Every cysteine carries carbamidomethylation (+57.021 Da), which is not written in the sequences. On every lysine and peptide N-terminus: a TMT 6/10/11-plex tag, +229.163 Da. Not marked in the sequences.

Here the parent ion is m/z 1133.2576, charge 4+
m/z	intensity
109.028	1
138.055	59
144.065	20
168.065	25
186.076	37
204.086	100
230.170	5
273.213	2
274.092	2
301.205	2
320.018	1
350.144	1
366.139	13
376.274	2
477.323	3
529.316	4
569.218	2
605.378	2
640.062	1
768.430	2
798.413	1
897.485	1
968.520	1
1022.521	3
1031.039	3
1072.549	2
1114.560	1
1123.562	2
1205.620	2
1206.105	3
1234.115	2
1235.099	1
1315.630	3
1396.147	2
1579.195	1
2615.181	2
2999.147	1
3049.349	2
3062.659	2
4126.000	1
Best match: ALDNSSLYAEYQTK, glycosylated (about 2467 Da of glycan, composition uncertain), taking the precursor as the M+2 isotope peak, 0.90
Precursor neutral mass: 4529.001 Da
Fragment assignments: 204.086: oxonium HexNAc, 138.055: oxonium HexNAc fragment, 186.076: oxonium HexNAc-H2O, 168.065: oxonium HexNAc-2H2O, 144.065: oxonium HexNAc fragment, 366.139: oxonium HexHexNAc, 230.170: tag ion, 529.316: b3, 477.323: y2, 1031.039: Y0^2, 1234.115: Y2^2, 376.274: y1, 273.213: a1, 301.205: b1, 605.378: y3, 1205.620: Y1+Fuc^2, 1114.560: y7-NH3, 897.485: y5, 968.520: y6

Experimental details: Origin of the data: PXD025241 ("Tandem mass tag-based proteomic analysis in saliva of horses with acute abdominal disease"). Organism(s): Equus caballus. Conditions of this sample: material: saliva; mixed conditions: acute abdominal disease and healthy horses with pooled internal standard. The proteins were cleaved with trypsin. Instrument of acquisition: Q Exactive Plus.